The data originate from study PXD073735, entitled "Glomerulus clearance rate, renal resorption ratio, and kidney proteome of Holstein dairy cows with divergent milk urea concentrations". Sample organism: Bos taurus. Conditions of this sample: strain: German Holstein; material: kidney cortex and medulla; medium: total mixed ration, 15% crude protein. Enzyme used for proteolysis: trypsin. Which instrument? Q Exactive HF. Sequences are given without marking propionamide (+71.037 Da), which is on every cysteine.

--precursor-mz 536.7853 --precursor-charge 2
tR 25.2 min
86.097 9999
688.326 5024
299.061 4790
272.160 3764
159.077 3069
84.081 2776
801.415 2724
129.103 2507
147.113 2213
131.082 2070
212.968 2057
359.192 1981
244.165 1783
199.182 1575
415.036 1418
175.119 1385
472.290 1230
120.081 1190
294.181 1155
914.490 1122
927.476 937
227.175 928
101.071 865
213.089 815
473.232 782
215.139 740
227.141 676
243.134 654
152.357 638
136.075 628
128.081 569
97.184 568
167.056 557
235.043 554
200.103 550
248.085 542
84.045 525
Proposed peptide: SALLSQNPDK (99%)
PTMs: none; Molecular formula: C45H77N13O17; Explained intensity: 68%; Bonds covered: 6 of 9; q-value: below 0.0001; Species: Bos taurus; Neutral mass: 1071.556 Da; Order not fixed by the main ion series: S1-A2, S5-Q6, P8-D9
Interpreted peaks: imm L/I 86.097; y6 688.326; b3 272.160; b2 159.077; imm K-17 84.081; y7 801.415; y1-18 129.103; y1 147.113; a2 131.082; y3 359.192; a3 244.165; internal-LL-28 199.182; y8 914.490; internal-LL 227.175; imm Q 101.071; internal-PD 213.089; y4 473.232; imm Q-17 84.045